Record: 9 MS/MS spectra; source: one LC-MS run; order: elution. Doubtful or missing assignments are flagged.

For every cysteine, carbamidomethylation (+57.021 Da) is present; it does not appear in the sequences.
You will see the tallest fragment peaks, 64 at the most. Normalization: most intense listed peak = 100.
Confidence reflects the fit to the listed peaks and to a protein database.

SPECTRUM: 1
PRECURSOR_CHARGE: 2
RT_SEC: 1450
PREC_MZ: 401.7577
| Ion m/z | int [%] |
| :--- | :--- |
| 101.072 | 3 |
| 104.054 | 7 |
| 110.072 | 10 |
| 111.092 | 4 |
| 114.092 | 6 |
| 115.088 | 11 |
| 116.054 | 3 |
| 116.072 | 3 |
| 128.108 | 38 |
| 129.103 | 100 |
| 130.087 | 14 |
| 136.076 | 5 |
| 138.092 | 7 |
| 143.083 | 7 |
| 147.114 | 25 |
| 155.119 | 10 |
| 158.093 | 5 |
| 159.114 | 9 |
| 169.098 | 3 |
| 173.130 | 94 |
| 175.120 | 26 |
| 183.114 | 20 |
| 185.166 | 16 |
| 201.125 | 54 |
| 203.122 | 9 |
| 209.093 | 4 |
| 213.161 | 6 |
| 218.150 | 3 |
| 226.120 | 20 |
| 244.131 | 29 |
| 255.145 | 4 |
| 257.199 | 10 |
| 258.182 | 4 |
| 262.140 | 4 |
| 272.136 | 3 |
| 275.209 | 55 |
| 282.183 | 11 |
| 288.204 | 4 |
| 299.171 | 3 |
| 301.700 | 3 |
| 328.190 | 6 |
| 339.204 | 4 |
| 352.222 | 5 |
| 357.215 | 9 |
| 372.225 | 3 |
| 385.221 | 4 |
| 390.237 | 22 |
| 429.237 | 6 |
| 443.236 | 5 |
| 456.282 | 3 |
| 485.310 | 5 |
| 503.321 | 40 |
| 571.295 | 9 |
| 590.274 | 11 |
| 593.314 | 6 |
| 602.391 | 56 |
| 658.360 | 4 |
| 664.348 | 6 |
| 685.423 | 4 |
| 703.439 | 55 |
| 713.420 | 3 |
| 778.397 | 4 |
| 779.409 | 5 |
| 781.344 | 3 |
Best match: VTVLDKK (probable, 95%)
Precursor error: +6.0 ppm | Intensity explained: 70% | Species: Candida albicans | Order not shown by the fragments: none
Fragment matches: y1 147.114 | y2 275.209 | y3 390.237 | y4 503.321 | y5 602.391 | y5++ 301.700 | y6 703.439 | y6++ 352.222 | b2 201.125 | y1-H2O 129.103 | y1-NH3 130.087 | y2-H2O 257.199 | y2-NH3 258.182 | y3-H2O 372.225 | y4-H2O 485.310 | y6-H2O 685.423 | b2-H2O 183.114 | b3-H2O 282.183 | a2 173.130 | int VL-CO 185.166 | int VL 213.161 | int DK 244.131 | int VLD 328.190 | int LDK 357.215 | int TVLD 429.237 | int VLDK 456.282

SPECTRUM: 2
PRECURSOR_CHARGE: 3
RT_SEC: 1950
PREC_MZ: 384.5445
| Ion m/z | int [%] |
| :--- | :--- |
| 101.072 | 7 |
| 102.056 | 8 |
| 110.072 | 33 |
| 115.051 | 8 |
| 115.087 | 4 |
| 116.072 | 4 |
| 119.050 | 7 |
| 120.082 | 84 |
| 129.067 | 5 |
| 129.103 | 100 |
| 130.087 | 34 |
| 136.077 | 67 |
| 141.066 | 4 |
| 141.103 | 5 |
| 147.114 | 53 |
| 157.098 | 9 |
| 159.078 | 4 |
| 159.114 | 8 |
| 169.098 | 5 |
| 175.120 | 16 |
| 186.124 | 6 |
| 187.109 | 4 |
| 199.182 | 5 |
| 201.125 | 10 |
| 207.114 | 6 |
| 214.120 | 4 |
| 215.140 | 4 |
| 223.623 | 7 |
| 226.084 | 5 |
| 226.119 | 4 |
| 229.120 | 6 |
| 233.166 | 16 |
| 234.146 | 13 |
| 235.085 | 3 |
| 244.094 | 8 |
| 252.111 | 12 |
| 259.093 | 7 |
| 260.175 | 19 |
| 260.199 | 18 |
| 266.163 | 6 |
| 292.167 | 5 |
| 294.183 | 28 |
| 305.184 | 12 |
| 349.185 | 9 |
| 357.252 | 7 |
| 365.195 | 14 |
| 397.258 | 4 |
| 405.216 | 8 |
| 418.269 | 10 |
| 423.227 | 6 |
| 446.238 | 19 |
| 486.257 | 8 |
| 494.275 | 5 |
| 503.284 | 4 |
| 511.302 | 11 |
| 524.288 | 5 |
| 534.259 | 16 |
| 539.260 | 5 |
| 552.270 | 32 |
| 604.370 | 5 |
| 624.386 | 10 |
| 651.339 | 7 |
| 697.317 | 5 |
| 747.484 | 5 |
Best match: KQFPVEEFK (probable, 90%)
Precursor error: +8.2 ppm | Intensity explained: 45% | Species: Candida albicans | Order not shown by the fragments: K1-P4
Fragment matches: y1 147.114 | y2 294.183 | y3 423.227 | y4 552.270 | y5 651.339 | y1-H2O 129.103 | y1-NH3 130.087 | y3-H2O 405.216 | y4-H2O 534.259 | b5-NH3++ 292.167 | Imm-Q 101.072 | Imm-E 102.056 | Imm-F 120.082

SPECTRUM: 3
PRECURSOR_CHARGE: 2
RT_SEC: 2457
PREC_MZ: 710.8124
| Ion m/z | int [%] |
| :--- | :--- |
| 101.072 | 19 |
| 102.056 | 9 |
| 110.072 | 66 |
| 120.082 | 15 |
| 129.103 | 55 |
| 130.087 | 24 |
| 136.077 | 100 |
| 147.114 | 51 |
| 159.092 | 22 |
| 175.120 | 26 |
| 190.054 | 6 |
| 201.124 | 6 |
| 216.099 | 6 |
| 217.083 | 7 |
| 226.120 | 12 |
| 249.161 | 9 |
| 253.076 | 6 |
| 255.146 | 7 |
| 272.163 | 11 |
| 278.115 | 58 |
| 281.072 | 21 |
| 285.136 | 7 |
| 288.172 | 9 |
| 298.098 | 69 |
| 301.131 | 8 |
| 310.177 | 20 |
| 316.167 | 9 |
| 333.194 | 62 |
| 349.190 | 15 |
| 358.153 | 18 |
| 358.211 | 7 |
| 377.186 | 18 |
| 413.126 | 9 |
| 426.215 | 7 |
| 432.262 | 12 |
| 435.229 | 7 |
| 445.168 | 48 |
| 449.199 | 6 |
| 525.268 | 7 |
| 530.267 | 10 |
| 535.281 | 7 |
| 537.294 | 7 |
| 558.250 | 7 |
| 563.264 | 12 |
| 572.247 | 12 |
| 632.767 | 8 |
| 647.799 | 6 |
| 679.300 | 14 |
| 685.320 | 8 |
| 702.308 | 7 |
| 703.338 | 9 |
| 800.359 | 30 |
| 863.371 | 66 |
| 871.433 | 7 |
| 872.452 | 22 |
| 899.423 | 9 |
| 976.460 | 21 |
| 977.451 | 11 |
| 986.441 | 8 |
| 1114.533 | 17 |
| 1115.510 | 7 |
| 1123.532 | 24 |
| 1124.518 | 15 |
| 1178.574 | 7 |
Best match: CHFLPTSEGGCR (probable, 90%)
Precursor error: +5.6 ppm | Intensity explained: 30% | Species: Candida albicans | Order not shown by the fragments: C1-H2, P5-E8, G9-C11
Fragment matches: y1 175.120 | y4 449.199 | y8 863.371 | y9 976.460 | y10 1123.532 | b2 298.098 | b3 445.168 | b4 558.250 | p-NH3++ 702.308 | Imm-E 102.056 | Imm-H 110.072 | Imm-F 120.082

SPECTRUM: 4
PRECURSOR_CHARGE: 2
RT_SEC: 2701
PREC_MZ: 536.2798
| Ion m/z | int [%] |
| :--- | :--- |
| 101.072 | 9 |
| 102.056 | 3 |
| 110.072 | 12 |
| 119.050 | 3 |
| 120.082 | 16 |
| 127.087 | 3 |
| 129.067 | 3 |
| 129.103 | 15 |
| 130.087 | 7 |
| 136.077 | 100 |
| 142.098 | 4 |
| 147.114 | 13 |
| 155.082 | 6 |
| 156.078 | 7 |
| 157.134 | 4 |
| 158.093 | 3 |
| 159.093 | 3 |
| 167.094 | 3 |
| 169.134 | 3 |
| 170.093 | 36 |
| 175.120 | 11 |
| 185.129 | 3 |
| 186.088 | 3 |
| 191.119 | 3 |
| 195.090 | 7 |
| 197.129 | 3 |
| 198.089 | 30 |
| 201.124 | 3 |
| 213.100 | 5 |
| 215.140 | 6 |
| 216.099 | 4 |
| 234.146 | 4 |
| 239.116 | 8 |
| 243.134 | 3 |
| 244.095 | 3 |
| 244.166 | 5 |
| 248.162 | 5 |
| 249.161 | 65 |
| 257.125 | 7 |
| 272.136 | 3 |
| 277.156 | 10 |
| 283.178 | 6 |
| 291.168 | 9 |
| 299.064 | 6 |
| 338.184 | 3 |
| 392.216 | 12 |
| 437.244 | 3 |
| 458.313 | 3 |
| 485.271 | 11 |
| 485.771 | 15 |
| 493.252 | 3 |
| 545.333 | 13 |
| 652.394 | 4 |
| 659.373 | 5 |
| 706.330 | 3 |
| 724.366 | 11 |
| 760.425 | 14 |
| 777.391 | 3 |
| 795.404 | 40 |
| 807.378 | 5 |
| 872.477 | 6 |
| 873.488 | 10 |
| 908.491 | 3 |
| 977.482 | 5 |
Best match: YLANYAAGTK (likely, 80%)
Fragment matches: y1 147.114 | y2 248.162 | y7 724.366 | y8 795.404 | y9 908.491 | b2 277.156 | y1-H2O 129.103 | y1-NH3 130.087 | y8-H2O 777.391 | b8-NH3 807.378 | a2 249.161 | int AG-CO 101.072 | int AG 129.067 | int LA-CO 157.134 | int AN-CO 158.093 | int LA 185.129 | int AN 186.088 | Imm-Y 136.077

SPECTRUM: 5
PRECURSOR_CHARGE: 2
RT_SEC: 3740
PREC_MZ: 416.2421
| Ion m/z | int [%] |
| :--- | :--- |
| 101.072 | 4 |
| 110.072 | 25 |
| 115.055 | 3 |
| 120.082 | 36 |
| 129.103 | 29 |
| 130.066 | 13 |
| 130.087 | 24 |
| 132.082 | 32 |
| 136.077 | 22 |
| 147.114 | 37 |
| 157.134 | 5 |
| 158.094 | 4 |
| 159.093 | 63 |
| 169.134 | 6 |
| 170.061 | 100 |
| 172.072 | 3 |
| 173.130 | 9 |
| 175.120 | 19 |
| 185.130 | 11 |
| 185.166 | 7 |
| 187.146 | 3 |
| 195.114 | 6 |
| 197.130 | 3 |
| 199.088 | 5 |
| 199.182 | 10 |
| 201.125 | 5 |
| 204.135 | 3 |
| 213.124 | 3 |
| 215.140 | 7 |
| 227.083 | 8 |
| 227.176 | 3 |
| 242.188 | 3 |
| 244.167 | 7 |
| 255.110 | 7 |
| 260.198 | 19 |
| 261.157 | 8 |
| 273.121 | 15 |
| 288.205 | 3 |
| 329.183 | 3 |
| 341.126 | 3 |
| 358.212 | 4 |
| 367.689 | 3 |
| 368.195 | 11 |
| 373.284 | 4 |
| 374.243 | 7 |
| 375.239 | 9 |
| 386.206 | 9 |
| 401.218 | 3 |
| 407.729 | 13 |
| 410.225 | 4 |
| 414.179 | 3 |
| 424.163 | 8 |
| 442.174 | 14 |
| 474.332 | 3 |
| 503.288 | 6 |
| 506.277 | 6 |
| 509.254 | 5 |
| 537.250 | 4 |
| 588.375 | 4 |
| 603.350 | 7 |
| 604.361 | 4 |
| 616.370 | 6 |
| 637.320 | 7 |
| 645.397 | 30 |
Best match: WGNTLLK (confident, 98%)
Precursor error: +5.5 ppm | Intensity explained: 37% | Species: Candida albicans | Order not shown by the fragments: none
Fragment matches: y1 147.114 | y2 260.198 | y3 373.284 | y4 474.332 | y5 588.375 | y6 645.397 | y1-H2O 129.103 | y1-NH3 130.087 | y2-H2O 242.188 | b3-NH3 341.126 | b4-NH3 442.174 | p-NH3++ 407.729 | int GNT-H2O 255.110 | int GNT 273.121 | int NTL 329.183 | int GNTL 386.206 | Imm-W 159.093

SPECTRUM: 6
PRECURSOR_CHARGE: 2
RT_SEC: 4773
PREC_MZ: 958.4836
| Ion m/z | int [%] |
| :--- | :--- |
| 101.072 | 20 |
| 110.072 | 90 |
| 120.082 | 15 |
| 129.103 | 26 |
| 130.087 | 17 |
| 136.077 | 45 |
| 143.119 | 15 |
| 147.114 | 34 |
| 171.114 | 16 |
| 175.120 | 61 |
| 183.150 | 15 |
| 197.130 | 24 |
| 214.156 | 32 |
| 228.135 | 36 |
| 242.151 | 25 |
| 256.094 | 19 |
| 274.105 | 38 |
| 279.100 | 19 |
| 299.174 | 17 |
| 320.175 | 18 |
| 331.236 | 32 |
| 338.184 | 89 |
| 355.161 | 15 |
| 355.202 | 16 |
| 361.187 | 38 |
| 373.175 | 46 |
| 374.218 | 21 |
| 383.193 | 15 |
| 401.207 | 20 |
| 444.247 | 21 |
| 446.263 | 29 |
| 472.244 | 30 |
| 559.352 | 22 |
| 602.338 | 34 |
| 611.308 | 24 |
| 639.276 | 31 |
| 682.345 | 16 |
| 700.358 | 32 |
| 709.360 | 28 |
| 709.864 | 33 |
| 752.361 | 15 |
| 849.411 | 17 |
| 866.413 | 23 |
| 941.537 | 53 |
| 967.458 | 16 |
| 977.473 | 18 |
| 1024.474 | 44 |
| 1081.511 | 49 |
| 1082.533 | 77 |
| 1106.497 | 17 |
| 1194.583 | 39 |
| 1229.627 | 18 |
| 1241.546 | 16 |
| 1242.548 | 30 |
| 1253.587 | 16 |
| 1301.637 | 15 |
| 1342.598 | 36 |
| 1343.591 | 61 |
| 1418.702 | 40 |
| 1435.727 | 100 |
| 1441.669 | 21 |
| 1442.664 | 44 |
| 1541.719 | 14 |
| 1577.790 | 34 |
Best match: unknown

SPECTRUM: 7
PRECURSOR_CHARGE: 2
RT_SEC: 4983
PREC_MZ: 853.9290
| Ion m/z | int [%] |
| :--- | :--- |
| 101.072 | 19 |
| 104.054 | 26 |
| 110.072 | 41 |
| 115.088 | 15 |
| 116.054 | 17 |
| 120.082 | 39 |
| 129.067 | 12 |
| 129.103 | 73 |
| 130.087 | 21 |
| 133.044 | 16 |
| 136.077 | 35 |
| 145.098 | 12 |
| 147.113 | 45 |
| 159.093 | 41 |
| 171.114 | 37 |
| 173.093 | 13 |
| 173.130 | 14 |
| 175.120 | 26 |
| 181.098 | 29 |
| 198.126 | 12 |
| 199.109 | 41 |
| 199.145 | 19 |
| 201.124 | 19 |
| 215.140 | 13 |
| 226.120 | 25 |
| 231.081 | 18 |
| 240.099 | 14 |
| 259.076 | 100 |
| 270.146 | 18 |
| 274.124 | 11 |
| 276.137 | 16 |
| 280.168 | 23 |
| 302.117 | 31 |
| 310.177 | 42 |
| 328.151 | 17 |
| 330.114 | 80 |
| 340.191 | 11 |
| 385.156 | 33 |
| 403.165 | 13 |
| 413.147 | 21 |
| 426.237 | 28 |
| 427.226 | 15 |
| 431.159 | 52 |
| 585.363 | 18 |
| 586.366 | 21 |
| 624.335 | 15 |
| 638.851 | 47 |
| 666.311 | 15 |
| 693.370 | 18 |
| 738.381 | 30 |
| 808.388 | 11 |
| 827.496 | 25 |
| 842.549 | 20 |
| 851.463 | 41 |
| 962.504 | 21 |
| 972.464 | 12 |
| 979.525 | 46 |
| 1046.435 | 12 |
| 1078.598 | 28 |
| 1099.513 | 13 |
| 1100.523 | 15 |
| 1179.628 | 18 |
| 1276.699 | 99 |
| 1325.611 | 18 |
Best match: unidentified

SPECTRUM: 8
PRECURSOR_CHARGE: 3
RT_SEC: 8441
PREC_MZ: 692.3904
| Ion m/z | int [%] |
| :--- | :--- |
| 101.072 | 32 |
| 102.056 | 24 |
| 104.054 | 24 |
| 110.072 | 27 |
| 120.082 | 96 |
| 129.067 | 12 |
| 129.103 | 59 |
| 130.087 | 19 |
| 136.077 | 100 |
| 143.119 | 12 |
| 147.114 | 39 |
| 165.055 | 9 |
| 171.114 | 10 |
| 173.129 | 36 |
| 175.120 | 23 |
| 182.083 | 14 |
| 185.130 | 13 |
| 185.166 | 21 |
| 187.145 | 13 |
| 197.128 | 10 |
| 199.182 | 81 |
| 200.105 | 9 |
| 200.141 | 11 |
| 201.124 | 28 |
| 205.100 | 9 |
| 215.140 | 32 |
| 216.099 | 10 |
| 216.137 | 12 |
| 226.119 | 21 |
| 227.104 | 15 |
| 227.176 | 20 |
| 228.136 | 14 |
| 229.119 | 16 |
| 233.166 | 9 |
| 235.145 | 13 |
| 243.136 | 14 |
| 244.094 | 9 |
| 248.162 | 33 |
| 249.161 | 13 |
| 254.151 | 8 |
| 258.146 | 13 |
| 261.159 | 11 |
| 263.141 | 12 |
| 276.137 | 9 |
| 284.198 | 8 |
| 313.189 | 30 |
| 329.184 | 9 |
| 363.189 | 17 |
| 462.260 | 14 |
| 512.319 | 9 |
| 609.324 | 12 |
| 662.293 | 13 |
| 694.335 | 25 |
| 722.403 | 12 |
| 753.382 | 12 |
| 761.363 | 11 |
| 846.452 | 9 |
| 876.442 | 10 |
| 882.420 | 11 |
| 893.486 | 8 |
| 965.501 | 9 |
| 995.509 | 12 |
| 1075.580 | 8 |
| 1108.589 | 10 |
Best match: not identified

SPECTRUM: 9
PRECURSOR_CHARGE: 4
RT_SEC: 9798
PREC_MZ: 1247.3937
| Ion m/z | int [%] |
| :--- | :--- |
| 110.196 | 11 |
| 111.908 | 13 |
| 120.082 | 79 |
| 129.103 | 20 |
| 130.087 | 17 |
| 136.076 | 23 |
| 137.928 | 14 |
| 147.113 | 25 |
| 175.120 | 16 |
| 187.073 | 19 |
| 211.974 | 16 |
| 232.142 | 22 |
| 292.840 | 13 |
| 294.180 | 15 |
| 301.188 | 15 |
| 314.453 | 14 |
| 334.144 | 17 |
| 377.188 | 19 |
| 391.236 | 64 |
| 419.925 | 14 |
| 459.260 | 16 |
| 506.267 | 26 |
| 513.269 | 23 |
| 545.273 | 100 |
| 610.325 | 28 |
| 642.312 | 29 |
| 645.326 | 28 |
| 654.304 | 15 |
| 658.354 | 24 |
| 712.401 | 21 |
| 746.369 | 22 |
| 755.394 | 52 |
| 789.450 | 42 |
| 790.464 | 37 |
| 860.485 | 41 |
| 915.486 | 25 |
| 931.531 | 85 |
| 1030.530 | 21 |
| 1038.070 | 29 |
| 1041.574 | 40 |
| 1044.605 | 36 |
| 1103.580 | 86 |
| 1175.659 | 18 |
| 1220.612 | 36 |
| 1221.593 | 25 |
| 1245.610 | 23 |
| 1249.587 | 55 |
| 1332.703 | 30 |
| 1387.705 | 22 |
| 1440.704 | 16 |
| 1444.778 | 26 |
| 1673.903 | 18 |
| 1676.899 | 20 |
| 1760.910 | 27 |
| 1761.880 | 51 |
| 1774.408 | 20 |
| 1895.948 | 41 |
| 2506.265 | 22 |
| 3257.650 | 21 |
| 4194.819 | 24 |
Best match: unknown

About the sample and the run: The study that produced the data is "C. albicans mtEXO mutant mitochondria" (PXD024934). The sample was obtained from Candida albicans. Isolated mitochondria; filter-aided sample preparation with trypsin digestion on 30 kDa spin filters; LC-MS/MS on an LTQ Orbitrap Elite. Conditions of this sample: material: isolated mitochondria; extract: FASP trypsin digest. Cleaved with trypsin. Tandem mass spectra were obtained on LTQ Orbitrap Elite by means of HCD fragmentation.